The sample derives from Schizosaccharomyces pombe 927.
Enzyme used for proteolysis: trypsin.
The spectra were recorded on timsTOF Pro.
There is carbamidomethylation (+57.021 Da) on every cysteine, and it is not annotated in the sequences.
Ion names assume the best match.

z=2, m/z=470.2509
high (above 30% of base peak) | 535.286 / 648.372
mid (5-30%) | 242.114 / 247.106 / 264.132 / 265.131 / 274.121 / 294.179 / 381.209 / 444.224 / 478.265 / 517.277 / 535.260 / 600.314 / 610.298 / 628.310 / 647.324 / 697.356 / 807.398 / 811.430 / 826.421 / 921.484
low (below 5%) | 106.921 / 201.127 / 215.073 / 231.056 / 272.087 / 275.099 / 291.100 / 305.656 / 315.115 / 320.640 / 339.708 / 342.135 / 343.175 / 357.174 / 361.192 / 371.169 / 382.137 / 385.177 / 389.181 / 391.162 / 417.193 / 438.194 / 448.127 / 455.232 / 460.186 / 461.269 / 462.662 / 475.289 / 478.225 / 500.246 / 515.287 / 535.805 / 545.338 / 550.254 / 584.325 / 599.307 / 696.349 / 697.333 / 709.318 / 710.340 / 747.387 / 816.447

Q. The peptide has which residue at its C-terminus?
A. It is lysine (K).

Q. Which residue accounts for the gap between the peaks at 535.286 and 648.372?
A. Observed difference: 113.086. Matching residue: leucine or isoleucine (L/I). Residue mass: 113.084.

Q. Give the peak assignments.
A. 535.286 (y5); 648.372 (y6); 628.310 (b6-H2O); 811.430 (y7); 274.121 (b2-H2O); 294.179 (y2); 478.265 (y4); 444.224 (b4-H2O); 517.277 (y5-H2O); 381.209 (y3); 242.114 (int GPS); 264.132 (a2); 275.099 (b2-NH3); 389.181 (int GPSF)

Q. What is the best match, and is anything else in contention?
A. QYLGPSFK (confident)

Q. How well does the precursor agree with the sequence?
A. Calculated m/z 470.2504 implies an error of +1.1 ppm.